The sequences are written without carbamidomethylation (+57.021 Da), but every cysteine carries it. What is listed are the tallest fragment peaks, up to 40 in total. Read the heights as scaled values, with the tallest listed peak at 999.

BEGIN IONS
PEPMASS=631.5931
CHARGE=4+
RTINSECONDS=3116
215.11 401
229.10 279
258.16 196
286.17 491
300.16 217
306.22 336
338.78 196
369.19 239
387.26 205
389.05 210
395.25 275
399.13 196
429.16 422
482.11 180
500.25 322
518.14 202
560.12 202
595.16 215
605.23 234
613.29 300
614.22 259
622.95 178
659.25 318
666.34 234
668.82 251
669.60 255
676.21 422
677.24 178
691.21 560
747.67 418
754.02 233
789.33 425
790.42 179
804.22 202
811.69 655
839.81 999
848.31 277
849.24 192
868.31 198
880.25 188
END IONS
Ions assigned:
595.16  y5
666.34  y6
668.82  y12^2+
754.02  y14^2+
811.69  y15^2+
868.31  y16^2+
605.23  b5
676.21  b6
338.78  b6^2+
789.33  b7
880.25  b16^2+
659.25  b6-NH3
215.11  a2
395.25  y3 or b7^2+
677.24  b6 M+1
790.42  b7 M+1
Best hit: KNTNFAIIDAVVDKDNVASITFK (prob. 90%)
Modifications: none; Chemical formula: C113H183N29O36; Intensity explained: 39%; From protein: ABC transporter guanosine-binding protein NupN (nupN, O05252); Observed mass: 2522.343 Da

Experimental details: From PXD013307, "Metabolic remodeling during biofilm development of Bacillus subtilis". The sample under study is from Bacillus subtilis subsp. subtilis NCIB 3610 = ATCC 6051 = DSM 10. Conditions of this sample: strain: NCIB 3610; material: pellicle biofilm cells; time: 32 h. The digesting enzyme was trypsin. Fragmentation | HCD. The fragment scans are low resolution (about ±0.5 m/z).